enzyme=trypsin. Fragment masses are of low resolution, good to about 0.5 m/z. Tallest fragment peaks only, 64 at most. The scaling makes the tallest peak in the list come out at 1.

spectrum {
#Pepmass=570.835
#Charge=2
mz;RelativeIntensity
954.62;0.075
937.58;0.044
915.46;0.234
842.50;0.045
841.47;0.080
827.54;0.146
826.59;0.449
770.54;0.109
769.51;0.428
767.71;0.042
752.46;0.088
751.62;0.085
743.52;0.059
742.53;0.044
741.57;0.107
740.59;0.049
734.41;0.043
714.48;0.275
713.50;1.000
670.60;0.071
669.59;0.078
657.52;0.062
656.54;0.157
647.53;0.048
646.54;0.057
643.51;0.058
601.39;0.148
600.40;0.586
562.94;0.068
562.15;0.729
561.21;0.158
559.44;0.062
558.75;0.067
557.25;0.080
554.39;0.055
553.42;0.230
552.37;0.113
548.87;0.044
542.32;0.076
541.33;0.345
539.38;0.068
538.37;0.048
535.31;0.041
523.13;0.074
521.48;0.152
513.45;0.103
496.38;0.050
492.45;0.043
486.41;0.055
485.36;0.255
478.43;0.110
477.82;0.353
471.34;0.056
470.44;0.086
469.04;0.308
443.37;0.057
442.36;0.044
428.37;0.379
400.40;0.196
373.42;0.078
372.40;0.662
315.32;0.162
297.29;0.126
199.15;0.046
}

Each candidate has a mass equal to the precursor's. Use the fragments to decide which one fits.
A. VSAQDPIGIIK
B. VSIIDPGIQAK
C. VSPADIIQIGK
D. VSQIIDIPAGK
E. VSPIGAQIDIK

The peptide is VSQIIDIPAGK (D). Matches among the b and y ions: 5 for A, 4 for B, 6 for C, 14 for D and 4 for E.

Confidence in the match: 99%
Peak assignments: {"y4": 372.40, "y5 +I": 485.36, "y6 +D": 600.40, "y7 +I": 713.50, "y8 +I": 826.59, "y9 +Q": 954.62, "y9^2": 477.82, "y10^2 +S": 521.48, "b3 +VSQ": 315.32, "b4 +I": 428.37, "b5 +I": 541.33, "b6 +D": 656.54, "b7 +I": 769.51, "y9-H2O^2": 469.04, "b3-H2O": 297.29, "b7-NH3": 752.46, "a4": 400.40, "a5": 513.45, "a7": 741.57, "p-H2O^2": 562.15, "y4 M+1": 373.42, "y5 M+1": 486.41, "b5 M+1": 542.32, "y6 M+1": 601.39, "b6 M+1": 657.52, "y7 M+1": 714.48, "b7 M+1": 770.54, "y8 M+1": 827.54}